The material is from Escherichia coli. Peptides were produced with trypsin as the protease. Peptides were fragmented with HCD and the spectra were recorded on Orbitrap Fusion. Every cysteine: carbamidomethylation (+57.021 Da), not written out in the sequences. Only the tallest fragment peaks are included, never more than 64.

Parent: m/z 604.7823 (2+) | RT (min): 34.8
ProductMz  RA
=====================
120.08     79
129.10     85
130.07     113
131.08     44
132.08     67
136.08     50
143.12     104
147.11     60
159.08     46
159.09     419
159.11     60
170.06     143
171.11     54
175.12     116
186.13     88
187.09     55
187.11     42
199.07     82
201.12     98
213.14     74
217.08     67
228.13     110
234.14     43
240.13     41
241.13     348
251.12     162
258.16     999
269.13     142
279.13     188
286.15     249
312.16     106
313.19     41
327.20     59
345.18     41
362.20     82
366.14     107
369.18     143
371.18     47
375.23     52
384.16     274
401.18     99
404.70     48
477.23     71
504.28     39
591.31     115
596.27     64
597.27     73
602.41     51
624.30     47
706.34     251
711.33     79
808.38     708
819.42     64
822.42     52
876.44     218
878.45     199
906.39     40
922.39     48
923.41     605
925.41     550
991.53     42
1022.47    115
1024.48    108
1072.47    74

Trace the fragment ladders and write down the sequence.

The neutral mass of the precursor (m/z 604.7823, 2+) is 1207.550 Da.

y series | from C-terminus | start H2O + H+ (19.018):
y1 147.11: +128.09 = K
y2 234.14: +87.03 = S
y3 362.20: +128.06 = Q
y4 477.23: +115.03 = D
y5 624.30: +147.07 = F
y6 711.33: +87.03 = S
y7 808.38: +97.05 = P
y8 923.41: +115.03 = D
y9 1022.47: +99.06 = V
Last y ion to MH+: 186.09 = W

From the N-terminus, the b series, with one proton (1.007) as its origin:
b2 286.15: +285.14 = a gap, perhaps E + R, or V + W
b3 401.18: +115.03 = D

The peptide that matches is WVDPSFDQSK, with a calculated mass of 1207.551 Da.

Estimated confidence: almost certain, 99%
Fragment matches: 258.16: a2+; 808.38: y7+; 923.41: y8+; 159.09: immonium W; 286.15: b2+; 1022.47: y9+; 312.16: internal VDP; 401.18: b3+; 129.10: y1-H2O+; 362.20: y3+; 711.33: y6+; 120.08: immonium F; 477.23: y4+; 596.27: p-NH3++; 147.11: y1+; 404.70: y7++; 624.30: y5+; 234.14: y2+; 345.18: y3-NH3+